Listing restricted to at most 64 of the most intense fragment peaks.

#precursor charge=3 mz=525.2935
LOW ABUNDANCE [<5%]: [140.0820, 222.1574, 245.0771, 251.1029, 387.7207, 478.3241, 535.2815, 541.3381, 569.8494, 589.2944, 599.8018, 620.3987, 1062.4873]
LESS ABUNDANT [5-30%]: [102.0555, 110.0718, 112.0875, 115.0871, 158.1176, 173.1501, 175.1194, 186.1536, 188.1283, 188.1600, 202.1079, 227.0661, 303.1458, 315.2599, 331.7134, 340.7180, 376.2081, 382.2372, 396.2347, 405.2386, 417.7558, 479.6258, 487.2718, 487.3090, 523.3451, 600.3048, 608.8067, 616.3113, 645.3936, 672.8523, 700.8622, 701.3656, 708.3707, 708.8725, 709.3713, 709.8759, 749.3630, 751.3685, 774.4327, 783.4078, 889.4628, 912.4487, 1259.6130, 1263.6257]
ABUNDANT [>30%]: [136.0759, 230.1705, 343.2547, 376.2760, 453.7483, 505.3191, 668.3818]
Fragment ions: y1 +K[+229.1629] = 376.2760, y2 +E = 505.3191, y3 +Y = 668.3818, y4 +N[+0.9840] = 783.4078, y5 +E = 912.4487, y7++ +YR = 616.3113, b1 +[+229.1629]-L = 343.2547, b3++ +YR = 331.7134, b4++ +E = 396.2347, b5++ +N[+0.9840] = 453.7483, b6++ +Y = 535.2815, b7++ +E = 599.8018, y2-H2O = 487.3090, b3-NH3 = 645.3936, b4-NH3 = 774.4327, b4-NH3++ = 387.7207, b5-NH3 = 889.4628, a1 = 315.2599, a2 = 478.3241, int(EN[+0.9840]-H2O) = 227.0661, int(EN[+0.9840]) = 245.0771, imm(E) = 102.0555, imm(R-NH3) = 112.0875, imm(Y) = 136.0759, tag ion = 230.1705, b7++ isotope = 600.3048
Likeliest peptide: [+229.1629]-LYREN[+0.9840]YEK[+229.1629] - 99%
Elemental formula: C66[13C]8H114N14[15N]2O21; Backbone bonds with an ion: 6 of 7; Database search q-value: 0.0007; Neutral mass: 1572.859 Da; Residues whose order the peaks leave open: Y2-R3

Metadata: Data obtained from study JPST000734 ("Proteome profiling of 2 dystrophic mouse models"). Sampled organism(s): Mus musculus. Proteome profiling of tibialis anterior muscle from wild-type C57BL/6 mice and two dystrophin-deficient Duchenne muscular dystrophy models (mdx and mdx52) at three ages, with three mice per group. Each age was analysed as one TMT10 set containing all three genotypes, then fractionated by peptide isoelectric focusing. Sample details: strain: C57BL/6 background; material: tibialis anterior muscle; health: mixed: healthy and Duchenne muscular dystrophy models; time: 16 weeks of age; multiplexed genotypes: wild type, mdx, mdx52 (3 mice each); fraction: IEF fraction 67. The sample was digested using trypsin. MS instrument: Q Exactive | fragmentation: HCD.